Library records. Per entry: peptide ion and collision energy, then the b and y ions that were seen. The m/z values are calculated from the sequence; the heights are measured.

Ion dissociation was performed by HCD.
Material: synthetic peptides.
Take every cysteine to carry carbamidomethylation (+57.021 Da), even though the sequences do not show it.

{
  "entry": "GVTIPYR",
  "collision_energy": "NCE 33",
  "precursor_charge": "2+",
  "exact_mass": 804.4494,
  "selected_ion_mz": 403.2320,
  "moz": [157.097,175.119,258.145,338.182,435.235,548.319,631.345,649.367],
  "abundance": [21,49,13,6,100,16,1,59],
  "ann": ["b2","y1","b3","y2","y3","y4","b6","y5"]
}

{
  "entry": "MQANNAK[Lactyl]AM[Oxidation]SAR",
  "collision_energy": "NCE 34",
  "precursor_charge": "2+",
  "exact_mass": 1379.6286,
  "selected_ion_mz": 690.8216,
  "moz": [175.119,246.156,260.106,331.143,333.188,445.186,480.223,551.261,559.229,630.266,751.377,822.414,936.457,1050.500,1121.537,1249.595],
  "abundance": [14,7,100,31,22,6,18,61,3,6,42,34,25,38,77,5],
  "ann": ["y1","y2","b2","b3","y3","b4","y4","y5","b5","b6","y6","y7","y8","y9","y10","y11"]
}

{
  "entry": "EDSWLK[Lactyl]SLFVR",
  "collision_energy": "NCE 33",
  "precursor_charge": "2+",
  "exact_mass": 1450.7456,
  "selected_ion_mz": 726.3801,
  "moz": [175.119,245.077,274.187,332.109,421.256,467.790,518.188,534.340,621.372,821.488,831.388,934.572,1120.651,1207.683],
  "abundance": [32,9,8,10,17,3,2,10,73,100,3,80,15,12],
  "ann": ["y1","b2","y2","b3","y3","y7++","b4","y4","y5","y6","b6","y7","y8","y9"]
}

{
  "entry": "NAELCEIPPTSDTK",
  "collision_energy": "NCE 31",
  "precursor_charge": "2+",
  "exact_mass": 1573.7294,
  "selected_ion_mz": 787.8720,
  "moz": [147.113,186.087,248.160,315.130,363.187,428.214,429.732,450.219,494.253,551.267,574.269,648.320,717.287,730.851,745.373,830.371,858.457,927.424,987.499,1147.530,1212.557,1260.614,1460.694],
  "abundance": [15,37,3,29,5,5,3,3,2,1,1,7,6,7,100,2,7,2,4,9,1,2,1],
  "ann": ["y1","b2","y2","b3","y3","b4","y8++","y4","y9++","y5","y10++","y6","b6","y13++","y7","b7","y8","b8","y9","y10","b11","y11","y13"]
}

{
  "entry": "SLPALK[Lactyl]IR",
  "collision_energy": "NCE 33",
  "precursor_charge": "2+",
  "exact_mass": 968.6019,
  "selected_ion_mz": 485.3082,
  "moz": [175.119,201.123,288.203,298.176,301.205,336.724,369.213,385.250,482.297,488.319,601.403,672.440,682.413,769.493],
  "abundance": [11,10,9,1,2,1,1,100,8,25,70,87,1,100],
  "ann": ["y1","b2","y2","b3","y4++","y5++","b4","y6++","b5","y3","y4","y5","b6","y6"]
}